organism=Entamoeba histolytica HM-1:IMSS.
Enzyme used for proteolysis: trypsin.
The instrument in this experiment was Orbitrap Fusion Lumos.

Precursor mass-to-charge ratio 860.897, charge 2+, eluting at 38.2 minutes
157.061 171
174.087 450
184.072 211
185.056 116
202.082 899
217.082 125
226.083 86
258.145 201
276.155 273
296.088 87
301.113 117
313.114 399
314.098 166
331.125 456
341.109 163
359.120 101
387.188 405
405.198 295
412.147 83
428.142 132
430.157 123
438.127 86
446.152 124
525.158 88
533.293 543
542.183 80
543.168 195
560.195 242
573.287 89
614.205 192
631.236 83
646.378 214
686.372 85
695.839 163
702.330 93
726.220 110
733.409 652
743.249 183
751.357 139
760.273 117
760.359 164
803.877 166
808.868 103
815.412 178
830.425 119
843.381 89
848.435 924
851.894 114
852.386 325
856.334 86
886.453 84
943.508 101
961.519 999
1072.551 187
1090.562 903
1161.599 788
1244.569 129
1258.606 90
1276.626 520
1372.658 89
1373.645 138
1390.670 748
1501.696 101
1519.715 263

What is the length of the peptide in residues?
15 amino acid residues.

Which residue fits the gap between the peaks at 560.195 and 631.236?
With a residue mass of 71.037, alanine (A) matches the gap of 71.041.

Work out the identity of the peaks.
174.087 = a2; 184.072 = b2-H2O; 185.056 = b2-NH3; 202.082 = b2; 217.082 = internal-SE; 258.145 = y2-H2O; 276.155 = y2; 301.113 = internal-NDA; 313.114 = b3-H2O; 314.098 = b3-NH3; 331.125 = b3; 341.109 = internal-END-H2O; 359.120 = internal-END; 387.188 = y3-H2O; 405.198 = y3; 428.142 = b4-NH3; 430.157 = internal-ENDA; 446.152 = internal-SEND; 533.293 = y4; 542.183 = b5-H2O; 543.168 = b5-NH3; 560.195 = b5; 614.205 = b6-NH3; 631.236 = b6; 646.378 = y5; 695.839 = y12++; 733.409 = y6; 743.249 = b7-NH3; 751.357 = y13-H2O++; 760.273 = b7; 760.359 = y13++; 803.877 = y14++; 830.425 = y7-H2O; 848.435 = y7; 851.894 = p-H2O++; 852.386 = p-NH3++; 856.334 = b8-NH3; 943.508 = y8-H2O; 961.519 = y8; 1072.551 = y9-H2O; 1090.562 = y9; 1161.599 = y10; 1258.606 = y11-H2O; 1276.626 = y11; 1372.658 = y12-H2O; 1373.645 = y12-NH3; 1390.670 = y12; 1501.696 = y13-H2O; 1519.715 = y13

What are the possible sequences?
1. NSENDAEIDSLKEEK, probability 99%

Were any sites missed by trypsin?
It contains 1, located after K12.